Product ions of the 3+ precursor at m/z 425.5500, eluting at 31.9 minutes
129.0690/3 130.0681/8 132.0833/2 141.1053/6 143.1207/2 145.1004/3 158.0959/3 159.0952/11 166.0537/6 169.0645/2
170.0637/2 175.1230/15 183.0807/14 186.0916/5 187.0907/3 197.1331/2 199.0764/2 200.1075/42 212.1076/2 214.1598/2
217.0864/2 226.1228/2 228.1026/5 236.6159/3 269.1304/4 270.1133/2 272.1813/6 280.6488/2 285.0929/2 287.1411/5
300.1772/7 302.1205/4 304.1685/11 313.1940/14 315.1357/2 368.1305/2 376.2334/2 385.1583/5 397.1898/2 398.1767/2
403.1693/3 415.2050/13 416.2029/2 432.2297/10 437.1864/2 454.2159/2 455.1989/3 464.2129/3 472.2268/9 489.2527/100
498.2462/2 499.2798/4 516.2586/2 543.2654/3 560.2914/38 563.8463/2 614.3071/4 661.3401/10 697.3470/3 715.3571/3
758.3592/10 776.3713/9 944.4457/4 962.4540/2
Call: [Carbamyl]-RLWDTAGQER
Assignment confidence: good, 90%
Error: +9.3 ppm; Bonds covered: 4 of 9; Precursor neutral mass: 1273.628 Da
Fragment assignments:
236.6159	y4-NH3++
313.1940	b2
499.2798	b3
614.3071	b4
697.3470	b5-H2O
715.3571	b5

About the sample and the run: Sample source (organism): Homo sapiens. Fragmentation used: HCD.